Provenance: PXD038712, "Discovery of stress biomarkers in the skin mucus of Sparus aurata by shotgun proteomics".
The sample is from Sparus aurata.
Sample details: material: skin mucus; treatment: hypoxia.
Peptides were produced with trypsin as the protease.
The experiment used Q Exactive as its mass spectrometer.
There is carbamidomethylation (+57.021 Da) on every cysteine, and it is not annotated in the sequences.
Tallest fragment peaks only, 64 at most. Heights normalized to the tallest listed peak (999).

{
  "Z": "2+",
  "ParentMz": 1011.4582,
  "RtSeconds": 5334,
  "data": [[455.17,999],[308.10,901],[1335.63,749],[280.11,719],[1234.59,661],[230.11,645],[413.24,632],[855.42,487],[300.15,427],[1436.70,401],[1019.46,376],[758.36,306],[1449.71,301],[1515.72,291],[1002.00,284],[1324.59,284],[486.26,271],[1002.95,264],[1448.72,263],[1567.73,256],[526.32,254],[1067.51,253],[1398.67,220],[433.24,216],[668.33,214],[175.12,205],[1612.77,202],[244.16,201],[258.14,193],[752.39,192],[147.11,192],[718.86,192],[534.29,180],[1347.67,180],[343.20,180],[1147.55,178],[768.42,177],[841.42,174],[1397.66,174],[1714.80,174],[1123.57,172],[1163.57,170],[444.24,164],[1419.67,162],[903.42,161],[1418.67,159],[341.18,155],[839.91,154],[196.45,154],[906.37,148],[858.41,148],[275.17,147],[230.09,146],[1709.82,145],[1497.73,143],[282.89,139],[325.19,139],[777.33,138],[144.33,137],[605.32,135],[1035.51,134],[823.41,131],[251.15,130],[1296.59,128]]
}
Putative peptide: CFFMTPDKQDFATSAQK, probability 0.99
Formula: C89H132N22O28S2
Calculated mass: 2020.9023 Da
Share of listed intensity explained: 35%
Bond coverage: 11 of 16
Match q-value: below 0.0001
Protein match: C-type lectin domain containing 1 (cldc1, A0A671YLQ2)
Protein positions: 95-111
Measured neutral mass: 2020.902 Da
Residues whose order the peaks leave open: C1-F2, P6-D7, K8-D10, S14-A15
Fragment assignments:
- y1, 147.11
- y2-17, 258.14
- y2, 275.17
- a2, 280.11
- b2, 308.10
- int. PDK, 341.18
- y4, 433.24
- b3, 455.17
- y5, 534.29
- y6, 605.32
- y12^2, 668.33
- y13^2, 718.86
- y7, 752.39
- prec-17^2, 1002.95
- y10, 1123.57
- y13-18, 1418.67
- y13-17, 1419.67
- y13, 1436.70
- y14, 1567.73
- y15, 1714.80